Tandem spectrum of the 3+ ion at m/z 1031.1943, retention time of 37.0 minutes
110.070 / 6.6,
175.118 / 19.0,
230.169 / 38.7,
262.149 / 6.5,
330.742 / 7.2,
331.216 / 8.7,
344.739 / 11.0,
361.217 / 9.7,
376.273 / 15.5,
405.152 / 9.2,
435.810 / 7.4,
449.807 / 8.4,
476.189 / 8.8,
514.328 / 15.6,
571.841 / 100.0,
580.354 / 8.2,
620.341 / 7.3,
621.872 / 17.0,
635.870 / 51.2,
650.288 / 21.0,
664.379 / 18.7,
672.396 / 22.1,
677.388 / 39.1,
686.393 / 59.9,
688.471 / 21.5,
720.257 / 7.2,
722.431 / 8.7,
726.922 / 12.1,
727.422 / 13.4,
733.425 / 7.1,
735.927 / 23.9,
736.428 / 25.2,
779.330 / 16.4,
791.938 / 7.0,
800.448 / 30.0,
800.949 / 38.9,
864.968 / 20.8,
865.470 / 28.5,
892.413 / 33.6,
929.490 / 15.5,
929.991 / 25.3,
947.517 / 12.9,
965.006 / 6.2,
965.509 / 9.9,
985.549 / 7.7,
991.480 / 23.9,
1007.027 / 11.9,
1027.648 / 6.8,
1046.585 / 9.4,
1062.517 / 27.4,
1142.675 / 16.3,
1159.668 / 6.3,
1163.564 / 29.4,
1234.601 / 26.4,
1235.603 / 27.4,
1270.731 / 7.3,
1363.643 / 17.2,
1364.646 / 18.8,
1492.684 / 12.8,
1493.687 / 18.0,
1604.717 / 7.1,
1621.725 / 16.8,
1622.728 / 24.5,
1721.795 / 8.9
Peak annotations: y1 = 175.12 | cleaved tag = 230.17 | y2 = 262.15 | b1 = 331.22 | b2^2 = 344.74 | y3 = 361.22 | b4^2 = 449.81 | b5^2 = 514.33 | b6^2 = 571.84 | b7^2 = 635.87 | y5 = 650.29 | b8-H2O^2 = 677.39 | b8^2 = 686.39 | b2 = 688.47 | b9-H2O^2 = 726.92 | b9-H2O^2 M+1 = 727.42 | b9^2 = 735.93 | b9^2 M+1 = 736.43 | y6 = 779.33 | b10-NH3^2 = 791.94 | b10^2 = 800.45 | b10^2 M+1 = 800.95 | b11^2 = 864.97 | b11^2 M+1 = 865.47 | y7 = 892.41 | b12^2 = 929.49 | b12^2 M+1 = 929.99 | b13^2 = 965.01 | b13^2 M+1 = 965.51 | y8 = 991.48 | b14-NH3^2 = 1007.03 | b5 = 1027.65 | y9 = 1062.52 | b6 = 1142.68 | y10 = 1163.56 | y11 = 1234.60 | y11 M+1 = 1235.60 | b7 = 1270.73 | y12 = 1363.64 | y12 M+1 = 1364.65 | y13 = 1492.68 | y13 M+1 = 1493.69 | y14 = 1621.73 | y14 M+1 = 1622.73
Proposed peptide: [TMT6plex]-TK[TMT6plex]PLEDQTVEEEATAVLEC[Carbamidomethyl]EVSR (prob. 99%)
Modifications: a TMT 6/10/11-plex tag on the N-terminus, a TMT 6/10/11-plex tag on K2 and carbamidomethylation on C19; Precursor mass error: -6.0 ppm; Bonds covered: 20 of 22; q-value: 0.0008; Termini: one end was not made by the enzyme; Order not fixed by the main ion series: P3-L4, C19-E20

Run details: The enzyme used for digestion was trypsin. MS/MS fragmentation: HCD.